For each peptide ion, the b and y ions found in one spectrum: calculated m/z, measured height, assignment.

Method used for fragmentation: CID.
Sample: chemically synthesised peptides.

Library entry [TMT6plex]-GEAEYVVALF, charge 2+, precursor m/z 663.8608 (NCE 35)
279.170	222	y2
350.207	111	y3
449.276	222	y4
878.446	444	b6
977.514	444	b7
1048.551	999	b8

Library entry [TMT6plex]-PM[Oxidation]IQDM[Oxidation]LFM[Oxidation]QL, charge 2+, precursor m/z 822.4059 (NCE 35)
260.160	70	y2
407.196	280	y3
474.258	30	b2
554.264	170	y4
587.342	110	b3
667.348	110	y5
715.401	240	b4
830.428	60	b5
929.411	140	y7
977.463	260	b6
1057.469	60	y8
1090.547	669	b7
1170.553	20	y9
1237.616	999	b8
1384.651	380	b9

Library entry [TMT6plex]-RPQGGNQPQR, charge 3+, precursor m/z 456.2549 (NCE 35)
175.119	219	y1
200.619	49	y3²⁺
242.166	73	b2²⁺
306.195	49	b3²⁺
334.706	73	b4²⁺
350.180	49	y6²⁺
363.216	73	b5²⁺
378.691	366	y7²⁺
386.271	49	b1
400.230	414	y3
420.238	682	b6²⁺
442.720	195	y8²⁺
483.324	146	b2
484.267	901	b7²⁺
528.289	97	y4
532.794	268	b8²⁺
596.823	999	b9²⁺
642.332	244	y5
699.353	146	y6
756.375	49	y7
967.527	49	b7
981.486	97	y9

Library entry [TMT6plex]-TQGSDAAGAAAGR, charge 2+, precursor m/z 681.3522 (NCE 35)
232.140	10	y2
287.159	60	y7²⁺
303.178	280	y3
322.677	10	y8²⁺
331.218	110	b1
374.215	30	y4
445.252	20	y5
452.218	10	y11²⁺
459.276	300	b2
502.273	110	y6
516.298	70	b3
573.310	210	y7
603.330	120	b4
644.347	999	y8
718.357	689	b5
759.374	40	y9
789.394	80	b6
846.406	70	y10
860.431	80	b7
903.428	230	y11
917.453	90	b8
988.490	170	b9
1031.486	150	y12
1059.527	110	b10
1130.564	60	b11
1187.585	80	b12

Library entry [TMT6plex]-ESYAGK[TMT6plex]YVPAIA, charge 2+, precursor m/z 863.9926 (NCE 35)
359.213	20	b1
371.229	40	y4
446.245	10	b2
495.813	10	y7²⁺
547.816	70	b6²⁺
609.308	30	b3
629.348	390	b7²⁺
633.361	20	y6
678.882	999	b8²⁺
680.345	50	b4
684.890	20	y11²⁺
727.408	60	b9²⁺
737.367	40	b5
762.927	539	b10²⁺
819.469	460	b11²⁺
990.619	20	y7
1047.640	20	y8
1094.625	10	b6
1118.677	20	y9
1257.688	30	b7
1356.756	140	b8
1368.772	20	y11

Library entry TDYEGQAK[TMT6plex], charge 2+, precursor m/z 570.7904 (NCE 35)
217.082	30	b2
376.276	829	y1
380.145	130	b3
381.221	30	y5²⁺
447.313	999	y2
462.753	679	y6²⁺
509.188	380	b4
520.267	30	y7²⁺
575.371	20	y3
632.393	729	y4
694.268	440	b6
761.435	250	y5
765.305	450	b7
924.499	50	y6

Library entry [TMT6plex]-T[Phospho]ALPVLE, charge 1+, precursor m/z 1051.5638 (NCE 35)
411.184	100	b1
457.266	40	y4
482.221	130	b2
570.350	20	y5
595.305	999	b3
641.387	20	y6
692.358	20	b4
791.427	290	b5
904.511	430	b6

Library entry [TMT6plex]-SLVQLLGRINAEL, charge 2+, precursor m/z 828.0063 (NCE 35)
317.202	70	b1
430.286	130	b2
529.355	150	b3
548.856	140	b8²⁺
605.398	50	b9²⁺
613.367	30	y11²⁺
657.413	210	b4
662.419	270	b10²⁺
669.909	20	y12²⁺
697.938	190	b11²⁺
715.410	50	y6
762.459	999	b12²⁺
770.497	250	b5
772.431	220	y7
883.581	170	b6
885.515	140	y8
940.603	50	b7
998.599	130	y9
1096.704	30	b8
1126.658	180	y10
1209.788	30	b9
1225.726	150	y11
1338.810	80	y12
1394.868	10	b11

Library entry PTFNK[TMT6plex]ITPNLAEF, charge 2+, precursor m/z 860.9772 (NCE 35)
460.219	20	b4
465.784	20	b6²⁺
479.250	30	y4
516.308	30	b7²⁺
564.834	30	b8²⁺
593.293	10	y5
621.856	50	b9²⁺
631.371	10	y9²⁺
678.398	290	b10²⁺
688.393	20	y10²⁺
690.346	400	y6
713.916	260	b11²⁺
761.927	40	y11²⁺
778.438	999	b12²⁺
791.393	180	y7
812.451	30	y12²⁺
817.477	180	b5
904.477	30	y8
930.561	450	b6
1031.609	779	b7
1242.704	30	b9
1261.735	20	y9
1355.788	20	b10
1375.778	10	y10
1426.826	30	b11

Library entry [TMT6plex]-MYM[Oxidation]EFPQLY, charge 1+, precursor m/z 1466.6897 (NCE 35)
520.277	30	y4
524.274	100	b2
667.345	20	y5
671.309	60	b3
800.352	300	b4
947.420	999	b5
1044.473	30	b6
1106.486	20	y8
1172.532	310	b7
1285.616	779	b8